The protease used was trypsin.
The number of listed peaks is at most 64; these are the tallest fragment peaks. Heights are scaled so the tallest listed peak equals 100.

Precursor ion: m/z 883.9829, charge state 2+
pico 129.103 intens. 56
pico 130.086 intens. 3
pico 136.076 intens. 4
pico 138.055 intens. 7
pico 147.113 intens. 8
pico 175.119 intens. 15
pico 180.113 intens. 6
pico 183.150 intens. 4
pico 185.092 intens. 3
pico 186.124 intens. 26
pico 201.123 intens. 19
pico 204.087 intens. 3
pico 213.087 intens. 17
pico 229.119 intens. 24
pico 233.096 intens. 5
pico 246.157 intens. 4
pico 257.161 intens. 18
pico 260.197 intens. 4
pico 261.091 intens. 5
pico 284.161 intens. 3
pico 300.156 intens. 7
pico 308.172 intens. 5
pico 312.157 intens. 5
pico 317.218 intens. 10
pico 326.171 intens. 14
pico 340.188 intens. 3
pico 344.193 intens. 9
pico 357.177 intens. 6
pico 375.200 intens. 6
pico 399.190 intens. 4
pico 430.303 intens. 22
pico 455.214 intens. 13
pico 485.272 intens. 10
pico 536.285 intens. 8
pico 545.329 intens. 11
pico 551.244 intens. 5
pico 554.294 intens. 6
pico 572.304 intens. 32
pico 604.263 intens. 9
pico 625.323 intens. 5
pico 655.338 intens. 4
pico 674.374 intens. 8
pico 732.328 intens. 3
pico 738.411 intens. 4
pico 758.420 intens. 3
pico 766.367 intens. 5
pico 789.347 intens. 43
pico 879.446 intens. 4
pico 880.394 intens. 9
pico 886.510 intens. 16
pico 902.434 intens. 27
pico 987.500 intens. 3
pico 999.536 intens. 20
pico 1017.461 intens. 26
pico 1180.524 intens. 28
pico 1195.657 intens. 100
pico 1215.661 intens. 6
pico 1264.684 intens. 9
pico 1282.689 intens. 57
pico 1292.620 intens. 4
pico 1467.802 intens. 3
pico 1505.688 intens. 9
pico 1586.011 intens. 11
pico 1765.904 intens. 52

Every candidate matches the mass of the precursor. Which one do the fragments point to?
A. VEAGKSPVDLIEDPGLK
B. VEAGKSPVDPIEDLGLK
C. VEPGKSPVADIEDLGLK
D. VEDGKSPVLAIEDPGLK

B, that is, VEAGKSPVDPIEDLGLK.

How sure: 0.99
Identified fragments: 147.113 -> y1, 260.197 -> y2, 317.218 -> y3, 430.303 -> y4, 545.329 -> y5, 674.374 -> y6, 999.536 -> y9, 1195.657 -> y11, 1282.689 -> y12, 1467.802 -> y14, 229.119 -> b2, 300.156 -> b3, 357.177 -> b4, 485.272 -> b5, 572.304 -> b6, 129.103 -> y1-18, 130.086 -> y1-17, 1264.684 -> y12-18, 554.294 -> b6-18, 201.123 -> a2, 185.092 -> int(SP), 186.124 -> int(GK), 213.087 -> int(DP), 257.161 -> int(AGK), 284.161 -> int(SPV), 312.157 -> int(PVD), 326.171 -> int(DPI), 340.188 -> int(PIE), 344.193 -> int(AGKS), 399.190 -> int(SPVD), 455.214 -> int(DPIE), 625.323 -> int(PIEDLG)